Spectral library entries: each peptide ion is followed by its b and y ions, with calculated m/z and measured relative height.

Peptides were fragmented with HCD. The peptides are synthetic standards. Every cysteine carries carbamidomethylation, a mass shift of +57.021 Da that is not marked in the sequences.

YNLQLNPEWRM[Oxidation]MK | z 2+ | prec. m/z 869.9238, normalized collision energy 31
#1 147.113,4.01 y1
#2 278.114,89.40 b2
#3 391.198,48.14 b3
#4 519.256,21.13 b4
#5 632.340,12.63 b5
#6 746.383,4.26 b6
#7 767.369,18.46 y5
#8 993.464,100.00 y7
#9 1107.507,51.71 y8
#10 1220.591,30.98 y9
#11 1348.650,17.99 y10

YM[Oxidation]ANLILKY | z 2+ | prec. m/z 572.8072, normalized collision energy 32
#1 182.081,27.15 y1
#2 310.176,100.00 y2
#3 311.106,50.29 b2
#4 382.143,15.82 b3
#5 423.260,39.55 y3
#6 491.276,4.63 y8 2+
#7 496.186,16.78 b4
#8 536.344,12.76 y4
#9 609.270,44.80 b5
#10 649.428,8.57 y5
#11 722.354,22.95 b6
#12 763.471,14.61 y6
#13 834.508,87.89 y7
#14 963.533,2.60 b8
#15 981.544,27.71 y8

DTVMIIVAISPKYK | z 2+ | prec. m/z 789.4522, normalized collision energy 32
#1 147.113,5.12 y1
#2 217.082,11.19 b2
#3 310.176,10.17 y2
#4 316.150,70.07 b3
#5 438.271,3.66 y3
#6 447.191,61.96 b4
#7 509.818,1.47 y9 2+
#8 535.324,52.59 y4
#9 560.275,39.72 b5
#10 566.360,2.63 y10 2+
#11 622.356,40.62 y5
#12 631.881,3.96 y11 2+
#13 673.359,14.77 b6
#14 681.415,2.66 y12 2+
#15 735.440,28.25 y6
#16 772.427,5.07 b7
#17 806.477,64.79 y7
#18 843.464,6.38 b8
#19 905.545,83.79 y8
#20 1018.630,100.00 y9
#21 1131.714,41.89 y10
#22 1262.754,26.59 y11
#23 1361.823,1.41 y12
#24 1431.792,1.10 b13